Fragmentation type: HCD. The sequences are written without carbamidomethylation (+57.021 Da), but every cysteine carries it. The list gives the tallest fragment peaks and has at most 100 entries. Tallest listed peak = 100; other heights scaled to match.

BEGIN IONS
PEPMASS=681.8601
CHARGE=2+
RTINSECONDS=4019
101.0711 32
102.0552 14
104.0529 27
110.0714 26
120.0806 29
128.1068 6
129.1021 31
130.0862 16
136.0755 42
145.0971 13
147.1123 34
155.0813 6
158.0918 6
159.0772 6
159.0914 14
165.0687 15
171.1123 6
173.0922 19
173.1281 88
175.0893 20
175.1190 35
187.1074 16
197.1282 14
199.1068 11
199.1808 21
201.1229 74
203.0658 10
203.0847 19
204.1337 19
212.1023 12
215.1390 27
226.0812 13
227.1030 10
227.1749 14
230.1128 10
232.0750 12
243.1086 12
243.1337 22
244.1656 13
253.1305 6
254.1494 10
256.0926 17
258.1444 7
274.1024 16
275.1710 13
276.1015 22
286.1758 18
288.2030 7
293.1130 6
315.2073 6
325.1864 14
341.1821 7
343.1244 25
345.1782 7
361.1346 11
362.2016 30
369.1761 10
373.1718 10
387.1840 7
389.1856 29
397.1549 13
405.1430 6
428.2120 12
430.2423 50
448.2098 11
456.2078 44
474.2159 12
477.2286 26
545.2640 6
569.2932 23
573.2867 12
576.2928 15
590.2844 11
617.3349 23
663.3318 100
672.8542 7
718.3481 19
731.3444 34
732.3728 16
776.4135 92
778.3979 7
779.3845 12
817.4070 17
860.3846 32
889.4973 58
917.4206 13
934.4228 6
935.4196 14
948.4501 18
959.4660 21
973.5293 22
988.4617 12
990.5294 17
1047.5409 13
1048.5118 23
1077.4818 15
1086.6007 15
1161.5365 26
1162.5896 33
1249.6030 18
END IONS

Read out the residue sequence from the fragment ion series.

With a charge of 2+, the precursor at m/z 681.8601 amounts to 1361.706 Da as a neutral molecule.

Beginning at water plus a proton (19.018), read the y ions from the C-terminus:
y1 147.1123: +128.0945 = K
y2 204.1337: +57.0214 = G
y3 275.1710: +71.0373 = A
y4 362.2016: +87.0306 = S
y5 477.2286: +115.0270 = D
y6 576.2928: +99.0642 = V
y7 663.3318: +87.0390 = S
y8 776.4135: +113.0817 = L/I
y9 889.4973: +113.0838 = L/I
y? 1162.5896: +273.0923 = maybe S + W; order not shown
Intact peptide (MH+) less the final y ion: 200.12 = maybe L/I + S, or T + V; order not shown

The b series goes from the N-terminus, and its starting value is a proton (1.007):
b2 201.1229: +200.1156 = maybe L/I + S, or T + V; order not shown
b4 373.1718: +172.0489 = maybe D + G; order not shown
b5 474.2159: +101.0441 = T

The steps fix {200.1156}{172.0489}TLLSVDSAGK, where a mass stands for residues that they leave open. L = Leu or Ile.

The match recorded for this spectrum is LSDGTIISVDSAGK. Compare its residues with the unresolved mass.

Gap 200.1156 -> LS (200.116)
Gap 172.0489 -> DG (172.048)
Whole peptide: calculated 1361.704 Da, measured 1361.706.

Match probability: 99%
Peaks accounted for:
* 129.1021 = y1-H2O
* 130.0862 = y1-NH3
* 147.1123 = y1
* 173.1281 = a2
* 187.1074 = y2-NH3
* 201.1229 = b2
* 204.1337 = y2
* 256.0926 = internal-DGT-H2O
* 258.1444 = y3-NH3
* 274.1024 = internal-DGT
* 275.1710 = y3
* 345.1782 = y4-NH3
* 361.1346 = internal-SDGT
* 362.2016 = y4
* 373.1718 = b4
* 387.1840 = internal-DGTI
* 456.2078 = b5-H2O
* 474.2159 = b5
* 477.2286 = y5
* 569.2932 = b6-H2O
* 573.2867 = y12-NH3++
* 576.2928 = y6
* 663.3318 = y7
* 672.8542 = precursor-H2O++
* 776.4135 = y8
* 889.4973 = y9
* 1162.5896 = y12